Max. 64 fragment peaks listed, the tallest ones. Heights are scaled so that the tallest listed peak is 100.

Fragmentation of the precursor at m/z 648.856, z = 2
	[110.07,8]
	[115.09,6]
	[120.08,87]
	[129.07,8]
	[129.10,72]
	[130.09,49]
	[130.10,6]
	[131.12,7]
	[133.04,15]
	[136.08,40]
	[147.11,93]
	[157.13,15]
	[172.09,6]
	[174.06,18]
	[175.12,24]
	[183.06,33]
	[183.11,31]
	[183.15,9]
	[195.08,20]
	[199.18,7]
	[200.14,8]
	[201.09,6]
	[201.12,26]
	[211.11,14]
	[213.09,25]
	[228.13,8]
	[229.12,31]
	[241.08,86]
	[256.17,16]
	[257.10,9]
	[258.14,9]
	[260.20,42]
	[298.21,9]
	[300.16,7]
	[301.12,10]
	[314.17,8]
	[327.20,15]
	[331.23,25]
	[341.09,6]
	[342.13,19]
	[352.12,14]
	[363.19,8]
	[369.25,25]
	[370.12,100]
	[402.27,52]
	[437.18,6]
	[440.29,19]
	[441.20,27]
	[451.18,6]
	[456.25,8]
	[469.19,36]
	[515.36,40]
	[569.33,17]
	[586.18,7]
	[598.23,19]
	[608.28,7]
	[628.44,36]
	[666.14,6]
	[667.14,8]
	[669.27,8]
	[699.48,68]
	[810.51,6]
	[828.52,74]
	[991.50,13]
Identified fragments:
147.11 → y1
260.20 → y2
331.23 → y3
402.27 → y4
515.36 → y5
628.44 → y6
699.48 → y7
828.52 → y8
241.08 → b2
370.12 → b3
469.19 → b4
598.23 → b5
669.27 → b6
129.10 → y1-H2O
130.09 → y1-NH3
810.51 → y8-H2O
352.12 → b3-H2O
451.18 → b4-H2O
213.09 → a2
342.13 → a3
441.20 → a4
201.09 → internal-EA
201.12 → internal-EV-CO
211.11 → internal-EV-H2O
229.12 → internal-EV
256.17 → internal-IAA
298.21 → internal-ALI
300.16 → internal-VEA
314.17 → internal-EAL
369.25 → internal-ALIA
First choice: (-17.03)-QEEVEALIAALK [confident]
Modified residues: cyclisation to pyroglutamate on the N-terminus
Share of listed intensity explained: 67%
Backbone bonds with an ion: 10 of 11
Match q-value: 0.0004
Measured neutral mass: 1295.697 Da

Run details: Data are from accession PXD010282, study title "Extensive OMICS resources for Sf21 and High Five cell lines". Species in the dataset: Spodoptera frugiperda and Trichoplusia ni. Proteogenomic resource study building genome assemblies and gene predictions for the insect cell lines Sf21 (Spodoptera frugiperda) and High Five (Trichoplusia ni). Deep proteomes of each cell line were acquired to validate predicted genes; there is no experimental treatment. Conditions of this sample: strain: Sf21; material: cells; extract: tryptic peptides, high pH reversed-phase prefractionated; method: MaxQuant Andromeda peak list, HCD FTMS. Protein cleavage by trypsin. Fragment peaks have been charge-reduced to 1+ wherever their charge could be determined.